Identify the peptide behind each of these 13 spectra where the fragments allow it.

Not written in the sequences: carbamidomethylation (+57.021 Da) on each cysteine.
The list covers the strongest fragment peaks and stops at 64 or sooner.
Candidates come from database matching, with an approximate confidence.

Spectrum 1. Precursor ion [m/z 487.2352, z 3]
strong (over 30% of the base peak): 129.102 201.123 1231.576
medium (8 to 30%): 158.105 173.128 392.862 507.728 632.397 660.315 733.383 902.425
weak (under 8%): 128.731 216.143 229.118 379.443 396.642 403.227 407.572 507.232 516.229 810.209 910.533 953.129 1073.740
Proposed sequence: DLSLENGAHAYNR
Confidence: 0.90
Assignments: a2 (201.123) | y11 (1231.576) | y8 (902.425) | y9-NH3^2 (507.728) | y5 (660.315) | y9^2 (516.229) | y9-H2O^2 (507.232) | b2 (229.118)

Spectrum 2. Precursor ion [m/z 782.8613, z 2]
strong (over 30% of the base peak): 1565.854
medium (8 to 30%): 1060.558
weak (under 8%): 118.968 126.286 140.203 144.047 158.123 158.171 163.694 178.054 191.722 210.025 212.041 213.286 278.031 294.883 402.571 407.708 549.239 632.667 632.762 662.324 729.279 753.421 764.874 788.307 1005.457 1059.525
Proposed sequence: ESLTEEDVLNCQK
Confidence: 0.90
Assignments: y5 (662.324) | y8 (1005.457) | y4 (549.239)

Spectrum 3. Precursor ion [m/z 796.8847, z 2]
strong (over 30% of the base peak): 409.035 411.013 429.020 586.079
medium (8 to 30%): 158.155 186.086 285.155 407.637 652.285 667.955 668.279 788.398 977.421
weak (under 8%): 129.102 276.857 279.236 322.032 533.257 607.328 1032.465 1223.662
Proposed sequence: GQVFALSTHPYGCR
Confidence: 0.90
Assignments: y5 (652.285) | b2 (186.086) | y8 (977.421) | b3 (285.155)

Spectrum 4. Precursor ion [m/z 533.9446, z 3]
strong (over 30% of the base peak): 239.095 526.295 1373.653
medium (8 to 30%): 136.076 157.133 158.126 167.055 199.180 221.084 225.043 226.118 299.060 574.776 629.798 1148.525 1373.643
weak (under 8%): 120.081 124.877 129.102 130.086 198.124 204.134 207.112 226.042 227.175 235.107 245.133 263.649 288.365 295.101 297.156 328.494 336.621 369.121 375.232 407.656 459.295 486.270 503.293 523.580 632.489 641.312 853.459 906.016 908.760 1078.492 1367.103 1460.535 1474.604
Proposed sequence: LLPQAEMFEHLSGK
Confidence: 0.60
Assignments: y12 (1373.653) | a2 (199.180) | y10^2 (574.776) | y11-H2O^2 (629.798) | imm(F) (120.081) | b2 (227.175) | int PQA (297.156) | y1-NH3 (130.086) | y2 (204.134) | y1-H2O (129.102)

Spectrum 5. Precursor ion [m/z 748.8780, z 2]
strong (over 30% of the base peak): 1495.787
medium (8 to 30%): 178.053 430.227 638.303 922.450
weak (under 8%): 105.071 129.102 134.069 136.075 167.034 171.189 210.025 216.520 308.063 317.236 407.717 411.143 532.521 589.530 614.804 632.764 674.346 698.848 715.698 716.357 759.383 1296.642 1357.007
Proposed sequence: LSSTSVYDLTPGEK
Confidence: 0.90
Assignments: y4 (430.227) | y8 (922.450) | imm(Y) (136.075) | y7 (759.383) | y12 (1296.642) | y1-H2O (129.102)

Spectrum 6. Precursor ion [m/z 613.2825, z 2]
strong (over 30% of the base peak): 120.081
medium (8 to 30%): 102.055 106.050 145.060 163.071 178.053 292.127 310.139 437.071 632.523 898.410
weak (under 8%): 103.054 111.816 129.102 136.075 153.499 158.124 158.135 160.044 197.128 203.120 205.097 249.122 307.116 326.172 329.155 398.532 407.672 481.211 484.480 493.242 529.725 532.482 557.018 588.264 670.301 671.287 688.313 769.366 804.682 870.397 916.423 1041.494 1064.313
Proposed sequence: QITEDTVEFGS
Confidence: 0.90
Assignments: imm(F) (120.081) | y2 (163.071) | b8-H2O (898.410) | y2-H2O (145.060) | y3-H2O (292.127) | y1 (106.050) | imm(E) (102.055) | y3 (310.139) | b7-H2O (769.366) | int FG (205.097) | b6 (688.313) | b6-H2O (670.301) | b8 (916.423) | b6-NH3 (671.287) | b3-NH3 (326.172)

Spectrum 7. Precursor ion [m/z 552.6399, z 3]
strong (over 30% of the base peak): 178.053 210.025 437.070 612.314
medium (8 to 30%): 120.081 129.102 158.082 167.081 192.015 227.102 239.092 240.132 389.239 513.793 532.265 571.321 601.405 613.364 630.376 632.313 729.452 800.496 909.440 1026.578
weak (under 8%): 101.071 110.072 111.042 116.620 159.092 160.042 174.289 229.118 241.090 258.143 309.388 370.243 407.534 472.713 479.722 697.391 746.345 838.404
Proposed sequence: EMQKLPEAVQLIEK
Confidence: 0.90
Assignments: b5-H2O (612.314) | y1-H2O (129.102) | y6 (729.452) | y5 (630.376) | b8-H2O (909.440) | y3 (389.239) | y7 (800.496) | y9 (1026.578) | y9^2 (513.793) | y5-NH3 (613.364) | imm(Q) (101.071) | int QKL (370.243) | y2-H2O (258.143) | b7-H2O (838.404)

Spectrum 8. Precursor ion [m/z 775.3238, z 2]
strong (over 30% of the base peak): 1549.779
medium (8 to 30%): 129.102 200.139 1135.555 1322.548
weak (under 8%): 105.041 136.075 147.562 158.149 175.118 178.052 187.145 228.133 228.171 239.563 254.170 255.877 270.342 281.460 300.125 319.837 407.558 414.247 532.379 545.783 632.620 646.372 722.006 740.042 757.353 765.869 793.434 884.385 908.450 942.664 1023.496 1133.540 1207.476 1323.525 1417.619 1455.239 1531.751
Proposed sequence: NIDCYSTDFCVR
Confidence: 0.90
Assignments: a2 (200.139) | y7 (884.385) | y9 (1207.476) | b2 (228.133) | y1 (175.118) | imm(Y) (136.075)

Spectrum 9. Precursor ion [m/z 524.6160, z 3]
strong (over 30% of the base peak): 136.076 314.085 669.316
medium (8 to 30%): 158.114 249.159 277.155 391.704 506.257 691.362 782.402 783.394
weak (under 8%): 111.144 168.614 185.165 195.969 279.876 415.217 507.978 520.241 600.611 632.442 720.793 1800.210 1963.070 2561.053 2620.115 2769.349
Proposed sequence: LYLVSDVLYNSSAK
Confidence: 0.90
Assignments: y6 (669.316) | imm(Y) (136.076) | y5 (506.257) | b2 (277.155) | a2 (249.159) | y7 (782.402) | b6 (691.362) | y7^2 (391.704) | int LVSD (415.217)

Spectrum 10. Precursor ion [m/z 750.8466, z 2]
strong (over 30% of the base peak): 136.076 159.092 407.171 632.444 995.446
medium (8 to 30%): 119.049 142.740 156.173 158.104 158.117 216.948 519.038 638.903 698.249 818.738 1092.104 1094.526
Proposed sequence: YGWVTVECDMLK
Confidence: 0.60
Assignments: imm(Y) (136.076) | imm(W) (159.092) | b8 (995.446) | b3 (407.171) | y9 (1094.526)

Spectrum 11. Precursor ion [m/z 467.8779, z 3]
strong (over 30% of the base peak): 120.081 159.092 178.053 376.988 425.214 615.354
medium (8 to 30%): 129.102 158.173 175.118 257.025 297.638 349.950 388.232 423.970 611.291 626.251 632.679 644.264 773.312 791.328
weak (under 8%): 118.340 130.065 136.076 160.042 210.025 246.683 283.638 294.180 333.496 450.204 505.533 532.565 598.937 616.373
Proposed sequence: ENREDFWSYR
Confidence: 0.90
Assignments: imm(F) (120.081) | y3 (425.214) | imm(W) (159.092) | y4 (611.291) | b5 (644.264) | b5-H2O (626.251) | y1 (175.118) | b6-H2O (773.312) | b6 (791.328) | y4-NH3^2 (297.638) | imm(Y) (136.076)

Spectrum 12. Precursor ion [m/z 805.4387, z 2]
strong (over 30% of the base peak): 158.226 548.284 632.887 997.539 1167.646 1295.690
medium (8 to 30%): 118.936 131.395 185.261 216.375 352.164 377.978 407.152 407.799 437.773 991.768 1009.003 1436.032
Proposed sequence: NTVQGIINFYTALR
Confidence: 0.60
Assignments: y8 (997.539) | y11 (1295.690) | y10 (1167.646)

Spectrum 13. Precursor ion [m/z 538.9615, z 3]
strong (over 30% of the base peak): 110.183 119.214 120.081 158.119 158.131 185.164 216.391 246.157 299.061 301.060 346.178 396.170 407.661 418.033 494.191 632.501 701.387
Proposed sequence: GRSVSLTTFYRTAR
Confidence: 0.60
Assignments: b7 (701.387) | imm(F) (120.081) | y2 (246.157)

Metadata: Taxon: Homo sapiens. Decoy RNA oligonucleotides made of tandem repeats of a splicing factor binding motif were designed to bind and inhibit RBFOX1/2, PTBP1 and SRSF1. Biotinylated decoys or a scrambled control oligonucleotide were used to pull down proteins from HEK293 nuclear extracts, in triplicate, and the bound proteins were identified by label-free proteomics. The proteins had been digested by trypsin. Mass spectrometer: Q Exactive. Processing: isotope clusters collapsed and converted to charge 1; other peaks left as measured.